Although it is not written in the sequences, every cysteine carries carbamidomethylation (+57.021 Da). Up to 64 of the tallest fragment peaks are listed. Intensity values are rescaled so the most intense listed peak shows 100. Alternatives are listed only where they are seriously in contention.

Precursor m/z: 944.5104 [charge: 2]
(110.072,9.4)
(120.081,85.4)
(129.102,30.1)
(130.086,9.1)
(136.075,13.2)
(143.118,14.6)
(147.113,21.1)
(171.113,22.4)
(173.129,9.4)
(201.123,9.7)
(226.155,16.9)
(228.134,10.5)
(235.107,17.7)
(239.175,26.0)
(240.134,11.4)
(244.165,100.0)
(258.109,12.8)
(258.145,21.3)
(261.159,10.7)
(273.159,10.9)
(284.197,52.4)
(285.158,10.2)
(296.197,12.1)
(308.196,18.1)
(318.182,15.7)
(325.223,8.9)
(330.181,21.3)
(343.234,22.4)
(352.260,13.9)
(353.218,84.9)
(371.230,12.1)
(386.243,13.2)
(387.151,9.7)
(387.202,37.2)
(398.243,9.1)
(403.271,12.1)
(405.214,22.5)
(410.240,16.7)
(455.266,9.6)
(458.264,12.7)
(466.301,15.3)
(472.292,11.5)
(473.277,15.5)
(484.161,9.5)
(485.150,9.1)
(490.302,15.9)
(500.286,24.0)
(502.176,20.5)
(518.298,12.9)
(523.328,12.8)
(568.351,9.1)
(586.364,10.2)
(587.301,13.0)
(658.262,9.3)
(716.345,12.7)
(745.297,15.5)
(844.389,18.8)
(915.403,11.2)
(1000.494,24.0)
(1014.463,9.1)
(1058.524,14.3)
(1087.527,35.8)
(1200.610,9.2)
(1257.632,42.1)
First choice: LGIFSIGLSGVQEEDVPK
Certainty: 95%
Also possible: none in contention
Modifications: none | Calculated mass: 1886.9989 Da | Precursor error: +3.9 ppm | Intensity explained: 62% | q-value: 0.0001 | Precursor neutral mass: 1887.006 Da | Order taken from the database: L1-G2, F4-S5, G10-Q12
Identified fragments: y1 = 147.113, y2 = 244.165, y3 = 343.234, y4 = 458.264, y5 = 587.301, y6 = 716.345, y9 = 1000.494, y10 = 1087.527, y11 = 1200.610, y12 = 1257.632, b2 = 171.113, b3 = 284.197, b5 = 518.298, y1-H2O = 129.102, y1-NH3 = 130.086, y2-H2O = 226.155, y3-H2O = 325.223, b5-H2O = 500.286, a2 = 143.118, a5 = 490.302, int(SI-CO) = 173.129, int(SI) = 201.123, int(VQ) = 228.134, int(FS) = 235.107, int(SIG-H2O) = 240.134, int(QE) = 258.109, int(SIG) = 258.145, int(IF) = 261.159, int(GVQ) = 285.158, int(GIF) = 318.182, int(SIGL) = 371.230, int(QEE) = 387.151, int(GIFS) = 405.214, int(QEED) = 502.176, imm F = 120.081

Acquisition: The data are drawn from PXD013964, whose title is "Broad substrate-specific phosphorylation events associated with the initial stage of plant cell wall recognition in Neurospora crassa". The sample originates from Neurospora crassa. The sample: strain: FGSC 2489; genotype: wild type; medium: Vogel's salts, pre-grown on 2% sucrose; treatment: glucomannodextrins; dose: 2 mM; time: 2 minute. Digestion protease: trypsin. Instrument used: Q Exactive.